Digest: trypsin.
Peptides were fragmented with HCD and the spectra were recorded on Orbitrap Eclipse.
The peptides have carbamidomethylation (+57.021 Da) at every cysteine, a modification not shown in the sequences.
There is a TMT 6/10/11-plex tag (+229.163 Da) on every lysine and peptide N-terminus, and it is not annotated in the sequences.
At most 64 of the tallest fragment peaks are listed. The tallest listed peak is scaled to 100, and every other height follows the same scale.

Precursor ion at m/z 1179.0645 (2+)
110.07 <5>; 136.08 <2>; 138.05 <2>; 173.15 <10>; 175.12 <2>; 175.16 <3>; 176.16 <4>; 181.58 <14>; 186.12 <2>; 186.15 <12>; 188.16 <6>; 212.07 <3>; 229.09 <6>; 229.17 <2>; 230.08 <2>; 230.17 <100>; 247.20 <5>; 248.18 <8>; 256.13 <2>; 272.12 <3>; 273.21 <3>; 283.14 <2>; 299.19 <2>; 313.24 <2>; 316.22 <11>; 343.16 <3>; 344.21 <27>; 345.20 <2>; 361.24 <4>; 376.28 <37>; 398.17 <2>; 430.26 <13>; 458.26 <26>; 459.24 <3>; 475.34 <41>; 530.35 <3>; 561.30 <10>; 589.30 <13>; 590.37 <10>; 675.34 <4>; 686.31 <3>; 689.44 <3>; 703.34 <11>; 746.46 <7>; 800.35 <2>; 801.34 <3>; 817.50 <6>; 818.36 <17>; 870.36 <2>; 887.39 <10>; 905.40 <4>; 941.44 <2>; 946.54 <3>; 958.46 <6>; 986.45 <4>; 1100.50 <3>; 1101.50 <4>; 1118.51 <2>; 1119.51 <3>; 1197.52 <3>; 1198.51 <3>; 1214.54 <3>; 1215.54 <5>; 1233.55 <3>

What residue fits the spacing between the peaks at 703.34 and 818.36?
A gap of 115.02 fits aspartate (D), residue mass 115.03.

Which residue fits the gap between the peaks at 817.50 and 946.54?
The spacing comes out at 129.04. That corresponds to glutamate (E), residue mass 129.04.

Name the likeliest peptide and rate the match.
NNMNDS[Phospho]VNNVEAGVDVK (very high)

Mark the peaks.
y1 +K at 376.28, y2 +V at 475.34, y3 +D at 590.37, y4 +V at 689.44, y5 +G at 746.46, y6 +A at 817.50, y7 +E at 946.54, b1 +N at 344.21, b2 +N at 458.26, b3 +M at 589.30, b4 +N at 703.34, b5 +D at 818.36, y15-H2O(2+) at 941.44, b4-NH3 at 686.31, b5-H2O at 800.35, b5-NH3 at 801.34, b6-H3PO4 at 887.39, b7-H3PO4 at 986.45, b8-H3PO4 at 1100.50, b9-H3PO4 at 1214.54, a1 at 316.22, a2 at 430.26, a3 at 561.30, a4 at 675.34, internal NN at 229.09, internal ND at 230.08, internal GVD at 272.12, internal NVE at 343.16, intact tag at 230.17, b8-H3PO4 M+1 at 1101.50

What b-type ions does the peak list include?
b1, b2, b3, b4 and b5.

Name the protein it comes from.
Allantoicase domain-containing protein (PF3D7_0729100, C0H4Q1), residues 945 to 961.

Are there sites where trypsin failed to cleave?
Zero.